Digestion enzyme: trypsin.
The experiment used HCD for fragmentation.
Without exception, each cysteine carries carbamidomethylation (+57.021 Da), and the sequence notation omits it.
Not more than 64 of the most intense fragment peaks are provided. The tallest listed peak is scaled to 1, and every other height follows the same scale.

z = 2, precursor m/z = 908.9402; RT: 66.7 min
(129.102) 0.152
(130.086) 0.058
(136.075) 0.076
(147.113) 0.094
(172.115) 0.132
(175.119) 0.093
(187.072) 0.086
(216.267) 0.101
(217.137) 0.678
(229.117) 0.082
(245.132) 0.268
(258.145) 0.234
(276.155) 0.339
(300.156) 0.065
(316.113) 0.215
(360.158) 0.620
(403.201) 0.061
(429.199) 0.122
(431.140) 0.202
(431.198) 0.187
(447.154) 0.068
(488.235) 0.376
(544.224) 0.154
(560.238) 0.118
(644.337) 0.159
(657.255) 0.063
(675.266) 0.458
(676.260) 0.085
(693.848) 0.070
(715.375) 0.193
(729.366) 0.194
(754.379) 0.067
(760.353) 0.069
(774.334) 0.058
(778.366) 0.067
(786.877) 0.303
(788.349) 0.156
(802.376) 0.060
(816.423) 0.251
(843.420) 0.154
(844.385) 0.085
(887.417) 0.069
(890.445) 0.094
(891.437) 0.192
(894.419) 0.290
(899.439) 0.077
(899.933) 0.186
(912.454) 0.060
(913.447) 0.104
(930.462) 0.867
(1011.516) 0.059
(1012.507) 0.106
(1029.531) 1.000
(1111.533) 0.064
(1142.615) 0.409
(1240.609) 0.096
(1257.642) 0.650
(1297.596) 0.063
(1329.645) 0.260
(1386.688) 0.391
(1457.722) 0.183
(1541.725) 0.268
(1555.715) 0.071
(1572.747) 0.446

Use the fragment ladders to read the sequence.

The precursor at m/z 908.9402, charge 2+, has a neutral mass of 1815.866 Da.

The y ladder begins at 19.018 (water plus a proton) and is read from the C-terminus:
y1 147.113: +128.095 = K
y2 276.155: +129.042 = E
y4 488.235: +212.080 = a gap that may be D + P (this step gives no order)
y5 644.337: +156.102 = R
y6 715.375: +71.038 = A
y7 816.423: +101.048 = T
y8 930.462: +114.039 = N
y9 1029.531: +99.069 = V
y10 1142.615: +113.084 = L/I
y11 1257.642: +115.027 = D
y12 1386.688: +129.046 = E
y13 1457.722: +71.034 = A
y14 1572.747: +115.025 = D
The whole peptide (MH+) lies 244.13 above the last y ion, matching a gap that may be F + P, or L/I + M (this step gives no order)

Here is the b series, read from the N-terminus and starting from a proton (1.007):
b2 245.132: +244.125 = a gap that may be F + P, or L/I + M (this step gives no order)
b3 360.158: +115.026 = D
b4 431.198: +71.040 = A
b5 560.238: +129.040 = E
b6 675.266: +115.028 = D
b7 788.349: +113.083 = L/I
b8 887.417: +99.068 = V
b(n) 1329.645: +442.228 = a stretch of undetermined residues
b(n) 1541.725: +212.080 = a gap that may be D + P (this step gives no order)
From the end of the b ladder to the whole peptide (MH+, less water): 257.14 = a gap that may be E + K, or R + T (this step gives no order)

Putting the steps together: [244.125]DAEDLVNTAR[212.080]EK. This is not a full sequence. Mass does not tell L from I, so L stands for either.

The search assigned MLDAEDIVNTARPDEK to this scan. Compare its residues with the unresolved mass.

244.125 = ML (calculated 244.125)
212.080 = PD (calculated 212.080)
Total: 1815.867 Da calculated, 1815.866 Da from the precursor.

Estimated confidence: near certain, 99%
What each peak is:
y1	147.113
y2	276.155
y4	488.235
y5	644.337
y6	715.375
y7	816.423
y8	930.462
y9	1029.531
y10	1142.615
y11	1257.642
y12	1386.688
y12²⁺	693.848
y13	1457.722
y13²⁺	729.366
y14	1572.747
y14²⁺	786.877
y15²⁺	843.420
b2	245.132
b3	360.158
b4	431.198
b5	560.238
b6	675.266
b7	788.349
b8	887.417
b12	1329.645
b14	1541.725
y1-H2O	129.102
y1-NH3	130.086
y2-H2O	258.145
y8-H2O	912.454
y9-H2O	1011.516
y9-NH3	1012.507
y11-NH3	1240.609
y14-NH3	1555.715
y14-NH3²⁺	778.366
b6-H2O	657.255
a2	217.137
a4	403.201
a7	760.353
parent-H2O²⁺	899.933
int(DA)	187.072
int(LD)	229.117
int(LDA)	300.156
int(DAE)	316.113
int(LDAE)	429.199
int(DAED)	431.140